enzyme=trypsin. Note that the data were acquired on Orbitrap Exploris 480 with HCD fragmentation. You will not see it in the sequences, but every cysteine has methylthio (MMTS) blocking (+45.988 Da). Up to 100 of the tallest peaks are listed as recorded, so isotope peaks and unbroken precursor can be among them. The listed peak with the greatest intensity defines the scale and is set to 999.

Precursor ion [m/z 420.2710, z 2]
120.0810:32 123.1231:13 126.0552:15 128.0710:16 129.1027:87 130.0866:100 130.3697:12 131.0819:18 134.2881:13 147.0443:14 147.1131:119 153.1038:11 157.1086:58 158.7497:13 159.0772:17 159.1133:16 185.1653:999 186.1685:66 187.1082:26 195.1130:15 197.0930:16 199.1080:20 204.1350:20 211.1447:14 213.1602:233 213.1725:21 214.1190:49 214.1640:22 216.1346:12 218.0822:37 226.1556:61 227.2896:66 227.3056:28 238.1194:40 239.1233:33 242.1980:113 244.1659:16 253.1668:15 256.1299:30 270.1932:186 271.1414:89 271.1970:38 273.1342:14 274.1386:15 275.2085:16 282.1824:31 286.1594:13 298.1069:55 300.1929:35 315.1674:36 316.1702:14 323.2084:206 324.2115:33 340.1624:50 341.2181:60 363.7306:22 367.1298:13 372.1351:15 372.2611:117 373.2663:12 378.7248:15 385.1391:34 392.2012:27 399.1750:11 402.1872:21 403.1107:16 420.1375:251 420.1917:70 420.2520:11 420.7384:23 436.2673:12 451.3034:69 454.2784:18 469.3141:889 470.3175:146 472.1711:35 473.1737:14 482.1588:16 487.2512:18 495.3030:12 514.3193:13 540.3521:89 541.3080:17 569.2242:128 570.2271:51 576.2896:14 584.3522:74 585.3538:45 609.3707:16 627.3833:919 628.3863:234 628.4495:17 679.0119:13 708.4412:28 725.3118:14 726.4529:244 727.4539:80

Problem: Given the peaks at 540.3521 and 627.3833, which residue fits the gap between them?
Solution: Observed 87.0312, residue mass 87.0320, matched to serine (S).

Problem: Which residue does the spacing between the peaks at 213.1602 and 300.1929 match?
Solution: gap=87.0327; residue=serine (S); residue mass=87.0320

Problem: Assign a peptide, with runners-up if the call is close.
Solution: IVSAPPKK
How sure: secure, 99%

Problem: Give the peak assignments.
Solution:
129.10  y1-H2O
130.09  y1-NH3
131.08  SA-CO internal
147.11  y1
159.08  SA internal
159.11  VS-CO internal
185.17  a2
186.17  a2 isotope
187.11  VS internal
195.11  PP internal
213.16  b2
214.16  b2 isotope
226.16  PK internal
238.12  SAP-H2O internal
256.13  SAP internal
275.21  y2
282.18  b3-H2O
300.19  b3
323.21  PPK internal
324.21  PPK internal isotope
363.73  y7²⁺
372.26  y3
373.27  y3 isotope
451.30  y4-H2O
469.31  y4
470.32  y4 isotope
540.35  y5
609.37  y6-H2O
627.38  y6
628.39  y6 isotope
708.44  y7-H2O
726.45  y7
727.45  y7 isotope